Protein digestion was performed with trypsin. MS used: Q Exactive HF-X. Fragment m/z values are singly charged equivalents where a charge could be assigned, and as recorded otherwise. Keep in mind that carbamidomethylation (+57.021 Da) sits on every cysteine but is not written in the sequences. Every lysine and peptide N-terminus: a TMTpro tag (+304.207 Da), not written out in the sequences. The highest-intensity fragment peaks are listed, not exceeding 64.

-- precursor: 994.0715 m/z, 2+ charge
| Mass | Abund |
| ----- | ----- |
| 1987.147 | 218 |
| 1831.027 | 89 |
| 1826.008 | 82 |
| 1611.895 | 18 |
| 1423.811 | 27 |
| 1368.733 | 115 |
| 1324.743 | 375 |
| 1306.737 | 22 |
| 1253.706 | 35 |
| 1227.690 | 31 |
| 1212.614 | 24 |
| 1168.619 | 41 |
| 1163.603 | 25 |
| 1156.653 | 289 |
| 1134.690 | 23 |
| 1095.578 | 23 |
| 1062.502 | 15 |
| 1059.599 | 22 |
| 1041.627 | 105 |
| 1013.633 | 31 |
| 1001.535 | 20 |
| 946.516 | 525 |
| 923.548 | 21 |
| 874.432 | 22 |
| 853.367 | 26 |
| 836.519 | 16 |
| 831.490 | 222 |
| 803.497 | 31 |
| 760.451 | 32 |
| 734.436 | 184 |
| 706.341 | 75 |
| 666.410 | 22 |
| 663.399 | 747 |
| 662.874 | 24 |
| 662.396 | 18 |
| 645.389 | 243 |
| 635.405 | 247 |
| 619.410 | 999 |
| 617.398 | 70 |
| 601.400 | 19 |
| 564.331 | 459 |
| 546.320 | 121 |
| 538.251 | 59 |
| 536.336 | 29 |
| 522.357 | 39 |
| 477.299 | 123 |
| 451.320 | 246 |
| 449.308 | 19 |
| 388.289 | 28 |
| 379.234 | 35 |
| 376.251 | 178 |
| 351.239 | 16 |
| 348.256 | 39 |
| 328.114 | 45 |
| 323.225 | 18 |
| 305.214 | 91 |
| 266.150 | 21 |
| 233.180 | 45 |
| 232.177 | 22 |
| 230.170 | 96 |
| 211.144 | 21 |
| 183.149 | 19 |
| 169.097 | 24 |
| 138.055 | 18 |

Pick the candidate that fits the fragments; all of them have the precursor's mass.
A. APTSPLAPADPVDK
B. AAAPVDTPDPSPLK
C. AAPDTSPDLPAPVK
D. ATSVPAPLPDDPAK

The answer is D. Count of matched b and y ions: 3 for A, 3 for B, 3 for C and 21 for D.

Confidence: 99%
Identified fragments:
| m/z | ion |
|---|---|
| 619.410 | y3 |
| 663.399 | b4 |
| 946.516 | y6 |
| 564.331 | b3 |
| 1324.743 | y10 |
| 1156.653 | y8 |
| 635.405 | a4 |
| 451.320 | y1 |
| 645.389 | b4-H2O |
| 831.490 | b6 |
| 1987.147 | prec |
| 734.436 | y4 |
| 376.251 | b1 |
| 477.299 | b2 |
| 546.320 | b3-H2O |
| 1368.733 | b11 |
| 1041.627 | b8 |
| 305.214 | tag ion |
| 538.251 | internal-PLPDD |
| 328.114 | internal-PDD |
| 348.256 | a1 |
| 522.357 | y2 |
| 1253.706 | b10 |
| 379.234 | internal-PAPL |
| 760.451 | b5 |
| 1227.690 | y9 |
| 1013.633 | a8 |
| 803.497 | a6 |
| 536.336 | a3 |
| 1423.811 | y11 |
| 662.874 | y10(2+) |
| 169.097 | internal-PA |
| 1059.599 | y7 |
| 1306.737 | y10-H2O |
| 211.144 | internal-PL |
| 266.150 | internal-PAP |
| 183.149 | internal-PL-CO |
| 601.400 | y3-H2O |
| 449.308 | a2 |
| 1611.895 | y13 |